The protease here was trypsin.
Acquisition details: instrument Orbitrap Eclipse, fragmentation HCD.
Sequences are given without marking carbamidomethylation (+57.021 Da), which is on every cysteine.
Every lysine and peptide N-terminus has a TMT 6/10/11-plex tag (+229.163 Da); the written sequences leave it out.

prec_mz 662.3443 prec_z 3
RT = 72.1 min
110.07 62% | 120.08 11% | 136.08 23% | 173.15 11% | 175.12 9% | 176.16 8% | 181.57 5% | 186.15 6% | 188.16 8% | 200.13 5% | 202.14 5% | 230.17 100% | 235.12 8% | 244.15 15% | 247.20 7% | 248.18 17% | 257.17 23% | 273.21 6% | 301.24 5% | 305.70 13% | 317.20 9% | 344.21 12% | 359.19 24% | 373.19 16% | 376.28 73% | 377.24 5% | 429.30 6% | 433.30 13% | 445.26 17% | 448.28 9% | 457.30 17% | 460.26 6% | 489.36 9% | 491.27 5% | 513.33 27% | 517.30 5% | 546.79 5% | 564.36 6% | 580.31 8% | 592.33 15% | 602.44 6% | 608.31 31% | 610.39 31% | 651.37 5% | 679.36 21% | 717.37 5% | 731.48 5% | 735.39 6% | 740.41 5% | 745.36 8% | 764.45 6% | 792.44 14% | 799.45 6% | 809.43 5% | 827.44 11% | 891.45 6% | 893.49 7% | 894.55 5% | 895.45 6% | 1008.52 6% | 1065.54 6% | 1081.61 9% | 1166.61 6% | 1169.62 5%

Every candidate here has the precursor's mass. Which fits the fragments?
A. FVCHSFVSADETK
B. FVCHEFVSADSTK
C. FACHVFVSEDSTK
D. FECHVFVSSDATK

It's C: FACHVFVSEDSTK.

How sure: fairly high
Interpreted peaks: cleaved tag 230.17; y1 376.28; immonium H 110.07; b3 608.31; b4(2+) 373.19; immonium F 120.08; b2 448.28; a3 580.31; b4 745.36; y6 895.45; y3 564.36; b1 377.24; a4 717.37
Probably mixed in: NIPEGSHQYELLK/3 at m/z 662.71, with b2 457.30; y2 489.36; y3 602.44; y4 731.48; b5 740.41; b6 827.44; y5 894.55